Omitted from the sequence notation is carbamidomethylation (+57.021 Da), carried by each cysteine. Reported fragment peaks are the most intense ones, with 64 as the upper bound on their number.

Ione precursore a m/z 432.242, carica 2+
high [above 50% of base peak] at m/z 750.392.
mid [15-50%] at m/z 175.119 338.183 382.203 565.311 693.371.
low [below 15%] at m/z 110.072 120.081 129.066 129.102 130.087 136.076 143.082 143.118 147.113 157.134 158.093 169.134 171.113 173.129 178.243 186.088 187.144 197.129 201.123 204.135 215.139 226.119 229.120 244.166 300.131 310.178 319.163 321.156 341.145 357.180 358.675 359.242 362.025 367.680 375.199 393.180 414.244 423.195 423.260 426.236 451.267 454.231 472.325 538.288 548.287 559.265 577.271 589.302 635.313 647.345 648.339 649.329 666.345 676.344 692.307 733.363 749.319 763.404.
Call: IGQNLYR [near certain]
Modifications: none
Formula: C38H62N12O11
Calculated mass: 862.4661 Da
Matched intensity: 52%
Bond coverage: 6 of 6
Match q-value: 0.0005
Observed mass: 862.469 Da
Order not shown by the fragments: none
Peaks accounted for: imm(Y) = 136.076, a_2 = 143.118, y_1-NH3 = 158.093, b_2 = 171.113, y_1 = 175.119, int(GQ) = 186.088, int(GQN) = 300.131, y_2-NH3 = 321.156, y_2 = 338.183, y_3 = 451.267, y_4-NH3 = 548.287, y_4 = 565.311, y_5-NH3 = 676.344, y_5 = 693.371, y_6-NH3 = 733.363, y_6 = 750.392
Looks chimeric with: VPQDLYK/2 at m/z 431.74, with y_1 = 147.113, b_2 = 197.129, y_2 = 310.178, y_3 = 423.260, y_4 = 538.288, y_5 = 666.345, y_6 = 763.404

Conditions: This sample is of Moorella thermoacetica ATCC 39073 origin. The sample: strain: ATCC 39073. Proteolysis was carried out with trypsin. The measurements used Orbitrap Fusion Lumos as the mass spectrometer and HCD for fragmentation.